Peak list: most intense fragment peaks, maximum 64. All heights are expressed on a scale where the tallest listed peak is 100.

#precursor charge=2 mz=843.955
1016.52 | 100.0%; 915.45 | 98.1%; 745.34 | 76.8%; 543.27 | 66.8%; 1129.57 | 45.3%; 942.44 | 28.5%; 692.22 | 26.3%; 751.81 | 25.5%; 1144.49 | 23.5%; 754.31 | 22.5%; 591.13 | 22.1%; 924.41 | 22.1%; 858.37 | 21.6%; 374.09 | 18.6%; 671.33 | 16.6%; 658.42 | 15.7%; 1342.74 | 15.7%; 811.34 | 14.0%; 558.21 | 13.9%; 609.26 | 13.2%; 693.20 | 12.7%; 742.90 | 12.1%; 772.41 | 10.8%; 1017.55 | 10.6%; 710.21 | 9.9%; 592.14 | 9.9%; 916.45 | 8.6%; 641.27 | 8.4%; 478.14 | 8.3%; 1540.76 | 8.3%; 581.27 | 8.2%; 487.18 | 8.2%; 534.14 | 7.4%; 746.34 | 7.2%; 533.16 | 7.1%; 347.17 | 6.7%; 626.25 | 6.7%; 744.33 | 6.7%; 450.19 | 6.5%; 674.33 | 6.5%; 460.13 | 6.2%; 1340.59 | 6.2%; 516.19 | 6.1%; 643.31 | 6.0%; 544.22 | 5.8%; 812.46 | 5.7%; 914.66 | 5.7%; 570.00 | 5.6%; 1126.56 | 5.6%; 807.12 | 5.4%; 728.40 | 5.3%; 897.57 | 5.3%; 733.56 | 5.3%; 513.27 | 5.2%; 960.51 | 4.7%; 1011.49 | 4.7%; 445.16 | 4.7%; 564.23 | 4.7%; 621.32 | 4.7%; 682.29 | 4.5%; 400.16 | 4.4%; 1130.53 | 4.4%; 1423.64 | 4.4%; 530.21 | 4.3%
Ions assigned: 347.17 y3 +TVK | 543.27 y5 +PV | 658.42 y6 +D | 745.34 y7 +S | 858.37 y8 +I | 915.45 y9 +G | 1016.52 y10 +T | 1129.57 y11 +L | 1342.74 y13 +GK(+27.99) | 751.81 y14++ +C(+57.02) | 558.21 b5 | 671.33 b6 +L | 772.41 b7 +T | 942.44 b9 +GI | 1144.49 b11 +SD | 621.32 b12++ +P | 1340.59 b13 +V | 1540.76 b15 +TV | 641.27 y6-NH3 | 728.40 y7-NH3 | 897.57 y9-H2O | 742.90 y14-H2O++ | 754.31 b7-H2O | 811.34 b8-H2O | 924.41 b9-H2O | 1011.49 b10-H2O | 1126.56 b11-H2O | 1423.64 b14-H2O | 374.09 a4 | 530.21 a5 | 744.33 a7 | 544.22 y5 13C | 746.34 y7 13C | 916.45 y9 13C | 1017.55 y10 13C | 1130.53 y11 13C
Best hit: LAC(+57.02)GK(+27.99)LTGISDPVTVK
Confidence: good, 90%
Elemental formula: C73H127N19O24S
Calculated monoisotopic mass: 1685.9022 Da
Bond coverage: 12 of 15
Observed mass: 1685.895 Da

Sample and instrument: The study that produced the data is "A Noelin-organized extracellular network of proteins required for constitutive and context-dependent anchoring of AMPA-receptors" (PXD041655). Species listed for the study: Mus musculus and Rattus norvegicus. Sample details: method: Orbitrap Elite, nanoLC-MS/MS, CID top-10, positive; genotype: wild type; treatment: affinity purification with anti-His-tag antibody. The proteins underwent trypsin digestion. The data were collected using CID fragmentation. Fragment tolerance: 0.5 m/z.